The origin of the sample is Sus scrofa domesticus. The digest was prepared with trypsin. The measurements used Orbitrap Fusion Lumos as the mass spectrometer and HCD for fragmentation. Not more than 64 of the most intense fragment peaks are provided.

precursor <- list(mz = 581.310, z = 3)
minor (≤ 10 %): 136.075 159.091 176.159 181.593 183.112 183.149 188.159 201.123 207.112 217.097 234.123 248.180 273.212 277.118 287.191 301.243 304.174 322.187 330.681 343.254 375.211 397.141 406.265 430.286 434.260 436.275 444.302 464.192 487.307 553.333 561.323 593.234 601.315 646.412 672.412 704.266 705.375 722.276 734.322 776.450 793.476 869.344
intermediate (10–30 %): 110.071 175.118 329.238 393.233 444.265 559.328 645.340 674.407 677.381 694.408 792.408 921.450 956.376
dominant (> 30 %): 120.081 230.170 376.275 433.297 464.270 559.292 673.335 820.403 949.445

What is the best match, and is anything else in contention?
[TMT6plex]-VDDNFEVNFGK[TMT6plex] (prob. 99%)

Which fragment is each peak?
* 120.081 = immonium F
* 230.170 = intact tag
* 277.118 = internal FE
* 301.243 = a1+
* 329.238 = b1+
* 376.275 = y1+
* 433.297 = y2+
* 444.265 = b2+
* 559.292 = b3+
* 645.340 = a4+
* 673.335 = b4+
* 677.381 = y4-NH3+
* 694.408 = y4+
* 776.450 = y5-NH3+
* 792.408 = a5+
* 793.476 = y5+
* 820.403 = b5+
* 921.450 = a6+
* 949.445 = b6+

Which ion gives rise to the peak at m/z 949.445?
m/z 949.445 corresponds to b6+, i.e. the first 6 residues (VDDNFE), charge 1+.

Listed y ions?
y1, y2, y4 and y5.

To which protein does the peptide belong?
Vacuolar protein sorting 13 homolog C (VPS13C, A0A4X1TU28), residues 3160 to 3170 (other genes whose proteins hold it: 2).

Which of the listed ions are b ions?
b1, b2, b3, b4, b5 and b6.